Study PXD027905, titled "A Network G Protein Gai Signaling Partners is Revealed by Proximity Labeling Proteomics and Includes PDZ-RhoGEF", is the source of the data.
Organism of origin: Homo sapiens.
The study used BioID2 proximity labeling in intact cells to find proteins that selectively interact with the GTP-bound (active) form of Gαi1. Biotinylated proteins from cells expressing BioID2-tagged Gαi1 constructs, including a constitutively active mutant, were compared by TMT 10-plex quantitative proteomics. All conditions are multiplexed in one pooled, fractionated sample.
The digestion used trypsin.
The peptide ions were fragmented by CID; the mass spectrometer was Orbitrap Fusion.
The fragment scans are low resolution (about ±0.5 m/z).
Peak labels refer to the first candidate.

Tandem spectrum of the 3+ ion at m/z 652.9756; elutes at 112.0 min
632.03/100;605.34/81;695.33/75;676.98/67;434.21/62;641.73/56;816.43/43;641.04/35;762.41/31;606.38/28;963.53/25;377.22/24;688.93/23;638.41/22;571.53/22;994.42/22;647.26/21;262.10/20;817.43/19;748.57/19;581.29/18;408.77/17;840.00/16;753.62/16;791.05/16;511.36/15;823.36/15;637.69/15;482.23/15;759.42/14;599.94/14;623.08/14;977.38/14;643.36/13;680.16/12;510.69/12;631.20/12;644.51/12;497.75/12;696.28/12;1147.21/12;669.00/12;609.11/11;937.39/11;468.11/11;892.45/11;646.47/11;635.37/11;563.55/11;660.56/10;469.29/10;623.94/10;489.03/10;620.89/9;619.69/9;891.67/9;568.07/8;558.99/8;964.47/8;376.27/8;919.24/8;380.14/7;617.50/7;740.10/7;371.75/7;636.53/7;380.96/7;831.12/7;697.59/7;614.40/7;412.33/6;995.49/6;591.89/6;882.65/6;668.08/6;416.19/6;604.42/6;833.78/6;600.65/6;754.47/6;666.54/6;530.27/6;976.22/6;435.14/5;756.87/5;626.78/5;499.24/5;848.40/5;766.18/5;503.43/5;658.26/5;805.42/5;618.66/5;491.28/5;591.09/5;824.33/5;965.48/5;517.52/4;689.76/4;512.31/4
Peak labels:
m/z 262.10: y2 +SR
m/z 434.21: y4 +GN[Deamidated]
m/z 581.29: y5 +F
m/z 638.41: y6 +G
m/z 695.33: y7 +G
m/z 823.36: y8 +Q
m/z 937.39: y9 +N
m/z 994.42: y10 +G
m/z 497.75: y10++
m/z 571.53: y11++ +F
m/z 599.94: y12++ +G
m/z 676.98: y14++ +PG
m/z 491.28: b3 +[TMT6plex]-FGG
m/z 605.34: b4 +N
m/z 759.42: b6 +PG
m/z 816.43: b7 +G
m/z 963.53: b8 +F
m/z 510.69: b9++ +G
m/z 568.07: b10++ +N
m/z 632.03: b11++ +Q
m/z 660.56: b12++ +G
m/z 688.93: b13++ +G
m/z 848.40: b16++ +FGN[Deamidated]
m/z 805.42: y8-H2O
m/z 977.38: y10-NH3
m/z 558.99: b10-H2O++
m/z 377.22: y3 or b1
m/z 762.41: y16++ or b14++
m/z 791.05: y17++ or b15++
m/z 647.26: precursor-H2O+++
m/z 435.14: y4 isotope
m/z 606.38: b4 isotope
m/z 696.28: y7 isotope
m/z 817.43: b7 isotope
m/z 824.33: y8 isotope
m/z 964.47: b8 isotope
m/z 995.49: y10 isotope
Proposed sequence: [TMT6plex]-FGGNPGGFGNQGGFGN[Deamidated]SR, fairly confident, 90%
Chemical formula: C82[13C]4H122N25[15N]O27 | Calculated monoisotopic mass: 1955.9077 Da | Error: -1.4 ppm | Cleavages seen: 12 of 17 | Protein: TAR DNA-binding protein 43 (TARDBP, Q13148) | Position in protein: 276-293 | Neutral mass: 1955.905 Da | Residues whose order the peaks leave open: F1-G3, P5-G6, G15-N16, S17-R18